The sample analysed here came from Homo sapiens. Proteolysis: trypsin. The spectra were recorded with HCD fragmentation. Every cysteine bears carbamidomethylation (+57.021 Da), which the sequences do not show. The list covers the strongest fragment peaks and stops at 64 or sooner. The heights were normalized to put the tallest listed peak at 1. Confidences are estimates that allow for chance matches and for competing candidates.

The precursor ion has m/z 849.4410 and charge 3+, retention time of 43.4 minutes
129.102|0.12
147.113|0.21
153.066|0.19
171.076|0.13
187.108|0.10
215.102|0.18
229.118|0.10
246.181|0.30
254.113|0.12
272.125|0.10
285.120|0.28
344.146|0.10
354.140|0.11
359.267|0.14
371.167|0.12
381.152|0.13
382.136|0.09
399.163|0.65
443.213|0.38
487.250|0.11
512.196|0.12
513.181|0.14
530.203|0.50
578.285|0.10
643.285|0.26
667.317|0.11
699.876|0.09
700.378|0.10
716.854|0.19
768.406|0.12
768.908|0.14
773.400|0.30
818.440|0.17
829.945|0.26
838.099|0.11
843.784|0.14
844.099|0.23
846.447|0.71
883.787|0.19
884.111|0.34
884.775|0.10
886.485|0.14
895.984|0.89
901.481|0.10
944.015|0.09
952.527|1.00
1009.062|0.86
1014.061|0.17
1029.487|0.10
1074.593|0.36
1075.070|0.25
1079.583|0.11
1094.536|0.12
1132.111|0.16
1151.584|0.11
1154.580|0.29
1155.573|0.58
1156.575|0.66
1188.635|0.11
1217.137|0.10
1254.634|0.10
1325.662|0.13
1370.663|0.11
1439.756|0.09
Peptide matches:
1) [+42.0106]-AGNNMLLVGVHGPRTPCEEILVK | 0.99
Mods: acetylation on the N-terminus
Error: -5.2 ppm
Backbone bonds with an ion: 13 of 22
Source protein: Filamin-A (FLNA, P21333)
Residues: 2585-2607
Species: Homo sapiens
Observed mass: 2545.301 Da
Order not shown by the fragments: G9-V10, G12-I20
Peak annotations:
* 129.102 = y1-H2O
* 147.113 = y1
* 153.066 = b2-H2O
* 171.076 = b2
* 246.181 = y2
* 285.120 = b3
* 359.267 = y3
* 371.167 = a4
* 381.152 = b4-H2O
* 382.136 = b4-NH3
* 399.163 = b4
* 512.196 = b5-H2O
* 513.181 = b5-NH3
* 530.203 = b5
* 643.285 = b6
* 699.876 = y12^2
* 700.378 = y12^2+i
* 768.406 = y13^2
* 768.908 = y13^2+i
* 846.447 = y15^2
* 895.984 = y16^2
* 944.015 = y17-NH3^2
* 952.527 = y17^2
* 1009.062 = y18^2
* 1029.487 = b19-NH3^2
* 1074.593 = y19^2
* 1094.536 = b20^2
* 1188.635 = y21^2
* 1217.137 = y22^2